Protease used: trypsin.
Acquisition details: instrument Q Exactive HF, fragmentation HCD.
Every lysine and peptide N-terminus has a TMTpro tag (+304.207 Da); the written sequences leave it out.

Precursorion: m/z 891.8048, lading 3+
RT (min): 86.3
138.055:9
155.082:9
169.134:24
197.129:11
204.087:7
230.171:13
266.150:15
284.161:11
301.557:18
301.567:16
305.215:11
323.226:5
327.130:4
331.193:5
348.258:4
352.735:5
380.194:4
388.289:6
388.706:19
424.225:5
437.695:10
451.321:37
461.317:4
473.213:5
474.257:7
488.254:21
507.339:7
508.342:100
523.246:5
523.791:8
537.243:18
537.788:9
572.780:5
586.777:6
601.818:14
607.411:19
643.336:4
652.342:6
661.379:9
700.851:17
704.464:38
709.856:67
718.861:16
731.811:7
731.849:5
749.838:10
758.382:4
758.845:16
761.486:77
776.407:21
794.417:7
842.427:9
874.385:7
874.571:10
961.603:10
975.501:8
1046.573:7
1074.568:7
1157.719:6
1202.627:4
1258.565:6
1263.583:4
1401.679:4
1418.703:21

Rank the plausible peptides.
RMS[+79.9663]DAQVQTDPVSIGPVGK
Assignment confidence: 99%

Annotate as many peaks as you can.
- GP internal, 155.08
- PV-CO internal, 169.13
- PV internal, 197.13
- PVS-H2O internal, 266.15
- PVS internal, 284.16
- cleaved tag, 305.22
- b3-H3PO4++, 331.19
- y4++, 352.74
- b4-H3PO4++, 388.71
- b5-H3PO4++, 424.23
- b4++, 437.70
- y1, 451.32
- b1, 461.32
- b5++, 473.21
- b6-H3PO4++, 488.25
- y2, 508.34
- b6++, 537.24
- b7-H3PO4++, 537.79
- b7++, 586.78
- b8-H3PO4++, 601.82
- y3, 607.41
- b9-H3PO4++, 652.34
- b3-H3PO4, 661.38
- y4, 704.46
- b10-H3PO4++, 709.86
- b10-H2O++, 749.84
- b11-H3PO4++, 758.38
- b10++, 758.85
- y5, 761.49
- b4-H3PO4, 776.41
- b4, 874.39
- y6, 874.57
- y7, 961.60
- b6-H3PO4, 975.50
- b7-H3PO4, 1074.57
- y9, 1157.72
- b8-H3PO4, 1202.63
- b10-H3PO4, 1418.70

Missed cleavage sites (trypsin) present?
missed=1; after R1.

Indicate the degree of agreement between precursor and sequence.
The m/z calculates to 891.8024, so the error is +2.7 ppm.

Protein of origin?
Breast carcinoma-amplified sequence 1 homolog (Bcas1, Q80YN3), residues 613 to 631.